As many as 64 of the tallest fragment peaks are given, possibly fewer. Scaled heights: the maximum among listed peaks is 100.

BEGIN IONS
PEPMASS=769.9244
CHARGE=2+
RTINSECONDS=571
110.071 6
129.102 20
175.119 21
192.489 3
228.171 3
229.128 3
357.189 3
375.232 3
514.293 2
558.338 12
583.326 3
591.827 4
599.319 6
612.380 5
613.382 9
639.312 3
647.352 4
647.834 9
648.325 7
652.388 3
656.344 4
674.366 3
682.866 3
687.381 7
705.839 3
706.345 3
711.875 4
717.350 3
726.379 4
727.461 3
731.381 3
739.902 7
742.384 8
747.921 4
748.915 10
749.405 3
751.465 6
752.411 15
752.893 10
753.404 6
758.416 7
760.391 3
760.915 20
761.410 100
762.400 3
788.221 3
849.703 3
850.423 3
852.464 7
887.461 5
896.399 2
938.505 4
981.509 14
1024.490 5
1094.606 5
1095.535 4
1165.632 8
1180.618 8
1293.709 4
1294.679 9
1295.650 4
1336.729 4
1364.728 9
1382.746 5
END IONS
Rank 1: VKNGPRAEEIAQAR 0.98
Calculated monoisotopic mass: 1537.8325 Da; Intensity explained: 56%; Backbone bonds with an ion: 9 of 13; Source protein: Secretion protein HlyD family protein (Amuc_1382, B2UKT3); Location: 100-113
Ions assigned:
175.119 → y1
228.171 → b2
229.128 → y2-NH3
357.189 → y3-NH3
558.338 → y5
583.326 → b11(2+)
599.319 → y11(2+)
647.352 → b12(2+)
647.834 → y12-NH3(2+)
652.388 → b6
656.344 → y12(2+)
674.366 → b13-NH3(2+)
682.866 → b13(2+)
687.381 → y6
711.875 → y13-NH3(2+)
760.915 → p-H2O(2+)
761.410 → p-NH3(2+)
852.464 → b8
887.461 → y8
981.509 → b9
1094.606 → b10
1165.632 → b11
1180.618 → y11-NH3
1293.709 → b12
1336.729 → a13
1364.728 → b13

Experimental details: Sample from Akkermansia muciniphila ATCC BAA-835. Protein digestion was performed with trypsin. The mass spectrometer used was Orbitrap Exploris 480, with HCD as the fragmentation method.